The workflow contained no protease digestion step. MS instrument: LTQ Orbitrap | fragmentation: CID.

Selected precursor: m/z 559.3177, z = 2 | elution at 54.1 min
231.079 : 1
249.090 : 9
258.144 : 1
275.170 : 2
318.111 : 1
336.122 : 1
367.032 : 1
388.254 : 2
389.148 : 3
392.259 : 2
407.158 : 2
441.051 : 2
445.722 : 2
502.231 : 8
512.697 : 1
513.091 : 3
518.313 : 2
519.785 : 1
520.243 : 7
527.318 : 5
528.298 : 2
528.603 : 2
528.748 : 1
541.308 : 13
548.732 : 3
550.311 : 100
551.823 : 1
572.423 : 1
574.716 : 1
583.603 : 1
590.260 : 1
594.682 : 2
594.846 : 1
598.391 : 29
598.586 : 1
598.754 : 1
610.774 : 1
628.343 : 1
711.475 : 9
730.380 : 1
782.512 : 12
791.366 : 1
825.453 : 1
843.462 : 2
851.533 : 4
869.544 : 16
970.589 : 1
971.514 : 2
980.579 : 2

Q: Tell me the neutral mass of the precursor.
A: Computed: 1116.621 Da. Method: (m/z − 1.00728) × 2.

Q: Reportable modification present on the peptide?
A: Yes, this peptide has oxidation on M1.

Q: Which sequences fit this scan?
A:
#1 M[+15.9949]TSALPIIQK | 99%

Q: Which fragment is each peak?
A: y2 (275.170) | y3 (388.254) | y5 (598.391) | y6 (711.475) | y7 (782.512) | y8 (869.544) | y9 (970.589) | b2 (249.090) | b3 (336.122) | b4 (407.158) | b5 (520.243) | b7 (730.380) | b8 (843.462) | b9 (971.514) | y2-NH3 (258.144) | y8-H2O (851.533) | b2-H2O (231.079) | b3-H2O (318.111) | b4-H2O (389.148) | b5-H2O (502.231) | b8-H2O (825.453) | p-CH4SO 2+ (527.318) | p-H2O 2+ (550.311)

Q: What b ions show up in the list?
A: b2, b3, b4, b5, b7, b8 and b9.